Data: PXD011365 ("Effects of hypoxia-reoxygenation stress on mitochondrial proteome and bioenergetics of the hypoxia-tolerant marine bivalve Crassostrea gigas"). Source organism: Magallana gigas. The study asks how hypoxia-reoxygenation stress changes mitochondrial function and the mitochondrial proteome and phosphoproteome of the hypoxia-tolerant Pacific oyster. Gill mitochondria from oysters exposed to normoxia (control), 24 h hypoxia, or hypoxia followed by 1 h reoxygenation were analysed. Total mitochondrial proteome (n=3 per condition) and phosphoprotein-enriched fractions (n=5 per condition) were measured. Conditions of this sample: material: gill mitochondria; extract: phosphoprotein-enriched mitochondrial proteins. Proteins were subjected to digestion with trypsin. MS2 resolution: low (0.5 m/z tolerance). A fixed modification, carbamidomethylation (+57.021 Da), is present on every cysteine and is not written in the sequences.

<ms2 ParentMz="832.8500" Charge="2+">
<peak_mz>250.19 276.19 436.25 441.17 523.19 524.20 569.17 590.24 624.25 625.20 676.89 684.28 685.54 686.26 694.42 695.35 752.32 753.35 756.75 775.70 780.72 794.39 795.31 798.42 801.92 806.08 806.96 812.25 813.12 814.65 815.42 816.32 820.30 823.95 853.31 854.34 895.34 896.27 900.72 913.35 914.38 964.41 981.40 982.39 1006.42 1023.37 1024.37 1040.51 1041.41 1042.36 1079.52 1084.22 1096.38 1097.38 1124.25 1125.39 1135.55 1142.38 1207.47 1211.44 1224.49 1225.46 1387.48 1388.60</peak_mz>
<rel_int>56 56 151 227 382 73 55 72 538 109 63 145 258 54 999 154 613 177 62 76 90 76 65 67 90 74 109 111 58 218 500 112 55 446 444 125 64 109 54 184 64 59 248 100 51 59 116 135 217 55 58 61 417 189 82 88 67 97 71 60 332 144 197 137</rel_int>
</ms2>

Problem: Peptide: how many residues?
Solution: 14 residues.

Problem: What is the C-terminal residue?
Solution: R = arginine.

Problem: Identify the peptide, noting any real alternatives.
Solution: NYYQDQTGATSCTR
Assignment confidence: 0.99

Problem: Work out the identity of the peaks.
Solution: {"y2": 276.19, "y3": 436.25, "y4": 523.19, "y5": 624.25, "y7": 752.32, "y8": 853.31, "y9": 981.40, "y10": 1096.38, "y11": 1224.49, "y12": 1387.48, "y12++": 694.42, "b3": 441.17, "b4": 569.17, "b5": 684.28, "b6": 812.25, "b7": 913.35, "b9": 1041.41, "b10": 1142.38, "y9-NH3": 964.41, "y10-NH3": 1079.52, "y11-NH3": 1207.47, "b6-H2O": 794.39, "b7-H2O": 895.34, "b7-NH3": 896.27, "b9-H2O": 1023.37, "b9-NH3": 1024.37, "b10-NH3": 1125.39, "b11-H2O": 1211.44, "a2": 250.19, "precursor-H2O++": 823.95, "y4 13C": 524.20, "y5 13C": 625.20, "y7 13C": 753.35, "b6 13C": 813.12, "y8 13C": 854.34, "b7 13C": 914.38, "y9 13C": 982.39, "b9 13C": 1042.36, "y10 13C": 1097.38, "y11 13C": 1225.46, "y12 13C": 1388.60}